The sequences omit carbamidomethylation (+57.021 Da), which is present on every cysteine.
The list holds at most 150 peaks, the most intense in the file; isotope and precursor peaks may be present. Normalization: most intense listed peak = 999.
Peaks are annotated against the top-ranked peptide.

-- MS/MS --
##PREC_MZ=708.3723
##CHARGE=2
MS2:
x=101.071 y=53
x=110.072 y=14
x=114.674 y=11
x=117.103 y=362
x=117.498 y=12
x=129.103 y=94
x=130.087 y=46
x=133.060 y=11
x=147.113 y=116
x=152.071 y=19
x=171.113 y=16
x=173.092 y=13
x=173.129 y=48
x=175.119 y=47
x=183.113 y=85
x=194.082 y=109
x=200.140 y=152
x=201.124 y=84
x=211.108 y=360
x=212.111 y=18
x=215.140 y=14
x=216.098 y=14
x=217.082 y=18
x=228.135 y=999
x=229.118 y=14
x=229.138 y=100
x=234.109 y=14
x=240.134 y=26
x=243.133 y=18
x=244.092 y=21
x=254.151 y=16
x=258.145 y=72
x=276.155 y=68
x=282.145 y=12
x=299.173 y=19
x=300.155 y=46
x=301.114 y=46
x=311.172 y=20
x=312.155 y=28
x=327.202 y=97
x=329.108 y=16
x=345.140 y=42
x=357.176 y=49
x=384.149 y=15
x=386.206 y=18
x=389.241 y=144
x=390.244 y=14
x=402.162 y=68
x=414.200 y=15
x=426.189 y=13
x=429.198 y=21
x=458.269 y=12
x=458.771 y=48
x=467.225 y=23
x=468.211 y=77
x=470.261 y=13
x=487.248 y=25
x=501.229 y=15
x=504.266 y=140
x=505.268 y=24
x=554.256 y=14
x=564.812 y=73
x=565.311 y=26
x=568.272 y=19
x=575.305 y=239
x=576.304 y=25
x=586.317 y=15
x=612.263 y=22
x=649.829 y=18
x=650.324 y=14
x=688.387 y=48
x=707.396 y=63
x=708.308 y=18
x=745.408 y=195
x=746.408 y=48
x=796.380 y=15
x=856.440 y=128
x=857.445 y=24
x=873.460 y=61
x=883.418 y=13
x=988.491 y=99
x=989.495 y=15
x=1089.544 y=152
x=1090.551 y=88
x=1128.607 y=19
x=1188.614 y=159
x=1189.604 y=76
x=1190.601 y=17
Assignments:
  101.071 Imm-Q
  129.103 y1-H2O
  130.087 y1-NH3
  147.113 y1
  171.113 int(GI)
  173.129 int(VT-CO)
  183.113 int(VT-H2O)
  200.140 a2
  201.124 int(VT)
  211.108 b2-NH3
  212.111 b2-NH3 isotope
  215.140 int(LE-CO)
  216.098 int(DQ-CO)
  217.082 int(TD)
  228.135 b2
  229.118 int(DL)
  229.138 b2 isotope
  243.133 int(LE)
  244.092 int(DQ)
  258.145 y2-H2O
  276.155 y2
  299.173 int(QGI)
  300.155 int(IAD)
  301.114 int(DQG)
  327.202 b3
  345.140 int(TDQ)
  357.176 int(GIAD)
  389.241 y3
  390.244 y3 isotope
  402.162 int(TDQG)
  414.200 int(DQGI)
  429.198 int(ADLE)
  504.266 y4
  505.268 y4 isotope
  575.305 y5
  576.304 y5 isotope
  649.829 y12-H2O^2+
  688.387 y6
  745.408 y7
  746.408 y7 isotope
  856.440 y8-NH3
  857.445 y8-NH3 isotope
  873.460 y8
  988.491 y9
  989.495 y9 isotope
  1089.544 y10
  1090.551 y10 isotope
  1188.614 y11
Likeliest peptide: VQVTDQGIADLEK - 99%
Mods: none | Elemental formula: C60H102N16O23 | Monoisotopic mass: 1414.7304 Da | Precursor mass error: -0.2 ppm | Share of listed intensity explained: 76% | Taxon: Neurospora crassa | Precursor neutral mass: 1414.730 Da | Residues the ladder does not order: V1-Q2

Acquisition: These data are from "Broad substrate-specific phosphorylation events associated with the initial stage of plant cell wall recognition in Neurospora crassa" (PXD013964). Organism(s): Neurospora crassa. The sample: strain: FGSC 2489; genotype: wild type; medium: Vogel's salts, pre-grown on 2% sucrose; treatment: D-galacturonic acid + L-rhamnose; dose: 1 mM each; time: 2 minute. Cleaved with trypsin. The instrument was Q Exactive.